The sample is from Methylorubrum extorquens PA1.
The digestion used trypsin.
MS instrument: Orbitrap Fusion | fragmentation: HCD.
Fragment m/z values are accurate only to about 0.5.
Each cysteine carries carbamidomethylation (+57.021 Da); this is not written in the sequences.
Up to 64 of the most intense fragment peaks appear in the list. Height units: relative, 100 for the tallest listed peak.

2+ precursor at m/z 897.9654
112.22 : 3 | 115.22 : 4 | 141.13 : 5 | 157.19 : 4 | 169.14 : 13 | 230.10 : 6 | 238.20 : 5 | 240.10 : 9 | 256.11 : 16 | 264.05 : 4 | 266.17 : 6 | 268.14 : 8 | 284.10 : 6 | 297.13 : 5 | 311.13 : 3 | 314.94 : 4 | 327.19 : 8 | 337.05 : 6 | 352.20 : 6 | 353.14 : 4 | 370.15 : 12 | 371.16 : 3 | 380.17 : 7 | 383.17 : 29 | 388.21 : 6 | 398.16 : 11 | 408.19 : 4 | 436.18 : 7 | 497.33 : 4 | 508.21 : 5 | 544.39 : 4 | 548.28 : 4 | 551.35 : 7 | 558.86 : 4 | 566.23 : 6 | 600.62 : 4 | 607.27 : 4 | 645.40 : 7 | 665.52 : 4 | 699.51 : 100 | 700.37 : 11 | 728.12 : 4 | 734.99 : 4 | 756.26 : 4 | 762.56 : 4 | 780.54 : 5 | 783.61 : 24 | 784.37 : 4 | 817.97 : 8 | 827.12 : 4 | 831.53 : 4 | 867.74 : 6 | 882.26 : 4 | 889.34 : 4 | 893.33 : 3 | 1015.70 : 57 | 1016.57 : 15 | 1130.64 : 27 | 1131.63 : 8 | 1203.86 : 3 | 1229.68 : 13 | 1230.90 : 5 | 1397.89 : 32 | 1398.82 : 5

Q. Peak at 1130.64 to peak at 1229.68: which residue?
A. The gap comes to 99.04. The residue that fits is valine (V), residue mass 99.07.

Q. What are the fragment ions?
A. y3 at 388.21, y6 at 645.40, y8 at 831.53, y10 at 1015.70, y11 at 1130.64, y12 at 1229.68, y14 at 1397.89, y14 2+ at 699.51, y15 2+ at 734.99, y16 2+ at 783.61, y17 2+ at 827.12, b3 at 230.10, b4 at 327.19, b5 at 398.16, b8 at 665.52, b9 at 780.54, y17-H2O 2+ at 817.97, b5-H2O at 380.17, b7-H2O at 548.28, b9-H2O at 762.56, a2 at 115.22, a5 or y3-H2O at 370.15, y10 13C at 1016.57, y11 13C at 1131.63, y14 13C at 1398.82

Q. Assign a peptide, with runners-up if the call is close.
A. AASPAPAVDPSSVAADQLK (confident)

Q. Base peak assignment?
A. The ion y14 2+ gives the peak at m/z 699.51; it corresponds to the last 14 residues (PAVDPSSVAADQLK), charge 2+.

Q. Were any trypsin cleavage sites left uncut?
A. Zero.

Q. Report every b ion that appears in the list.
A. b3, b4, b5, b8 and b9.

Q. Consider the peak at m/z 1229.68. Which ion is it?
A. m/z 1229.68 is identified as y12, representing the last 12 residues (VDPSSVAADQLK), charge 1+.